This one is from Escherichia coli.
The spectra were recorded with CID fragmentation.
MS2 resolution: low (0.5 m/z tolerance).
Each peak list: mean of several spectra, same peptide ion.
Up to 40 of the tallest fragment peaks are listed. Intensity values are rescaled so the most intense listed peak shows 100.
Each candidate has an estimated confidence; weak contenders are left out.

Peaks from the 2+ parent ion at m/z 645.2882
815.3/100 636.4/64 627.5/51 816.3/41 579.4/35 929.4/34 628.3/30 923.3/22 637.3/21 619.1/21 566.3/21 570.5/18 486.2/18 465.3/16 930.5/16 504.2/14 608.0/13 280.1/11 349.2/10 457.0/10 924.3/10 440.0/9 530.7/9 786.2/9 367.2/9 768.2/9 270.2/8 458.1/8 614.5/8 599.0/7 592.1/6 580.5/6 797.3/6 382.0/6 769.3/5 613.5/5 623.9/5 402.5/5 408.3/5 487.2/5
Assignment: GTAMNPVDHPHGG - high, 99%
PTMs: none
Elemental formula: C53H80N18O18S
Bond coverage: 9 of 12
Protein: Large ribosomal subunit protein uL2 (rplB, P60422)
Protein positions: 222-234
Order not shown by the fragments: G1-T2, P6-V7
Marked peaks: 815.3: y8, 636.4: prec-H2O^2, 816.3: y8 iso1, 579.4: b11^2, 929.4: y9, 923.3: b9, 619.1: y6, 566.3: y11^2, 486.2: y5-H2O, 465.3: y9^2, 930.5: y9 iso1, 504.2: y5, 924.3: b9 iso1, 530.7: y10^2, 786.2: b8, 367.2: y4, 768.2: b8-H2O, 270.2: y3, 797.3: y8-H2O, 408.3: y8^2, 487.2: y5-H2O iso1